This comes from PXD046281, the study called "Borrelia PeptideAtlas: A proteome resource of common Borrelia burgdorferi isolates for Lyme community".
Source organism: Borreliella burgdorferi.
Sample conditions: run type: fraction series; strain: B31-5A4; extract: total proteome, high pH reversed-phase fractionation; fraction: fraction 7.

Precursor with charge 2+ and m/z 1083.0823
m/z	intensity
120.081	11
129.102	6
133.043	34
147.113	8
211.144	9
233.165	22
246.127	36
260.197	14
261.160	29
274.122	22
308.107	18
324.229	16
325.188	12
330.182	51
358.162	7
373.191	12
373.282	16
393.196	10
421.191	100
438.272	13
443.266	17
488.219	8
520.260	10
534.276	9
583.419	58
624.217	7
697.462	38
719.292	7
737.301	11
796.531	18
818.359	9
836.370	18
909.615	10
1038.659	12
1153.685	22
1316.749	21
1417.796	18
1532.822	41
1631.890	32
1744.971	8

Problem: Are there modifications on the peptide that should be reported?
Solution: Yes, it carries carbamidomethylation on C3.

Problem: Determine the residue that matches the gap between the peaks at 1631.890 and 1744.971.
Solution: Taking the difference yields 113.081, in agreement with leucine or isoleucine (L/I), residue mass 113.084.

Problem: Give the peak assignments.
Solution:
147.113 y1 +K
260.197 y2 +I
373.282 y3 +I
583.419 y5 +PI
697.462 y6 +N
796.531 y7 +V
909.615 y8 +L
1038.659 y9 +E
1153.685 y10 +D
1316.749 y11 +Y
1417.796 y12 +T
1532.822 y13 +D
1631.890 y14 +V
1744.971 y15 +I
261.160 b2 +IF
421.191 b3 +C[Carbamidomethyl]
534.276 b4 +I
129.102 y1-H2O
233.165 a2
393.196 a3
211.144 internal-PI
246.127 internal-C[Carbamidomethyl]I-CO
274.122 internal-C[Carbamidomethyl]I
308.107 internal-FC[Carbamidomethyl]
324.229 internal-PII
325.188 internal-NPI
358.162 internal-DEL
373.191 internal-C[Carbamidomethyl]IV
438.272 internal-NPII
488.219 internal-C[Carbamidomethyl]IVD
520.260 internal-FC[Carbamidomethyl]IV
120.081 imm(F)
133.043 imm(C(cam))

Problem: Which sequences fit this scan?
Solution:
1) IFC[Carbamidomethyl]IVDTYDELVNPIIIK	0.99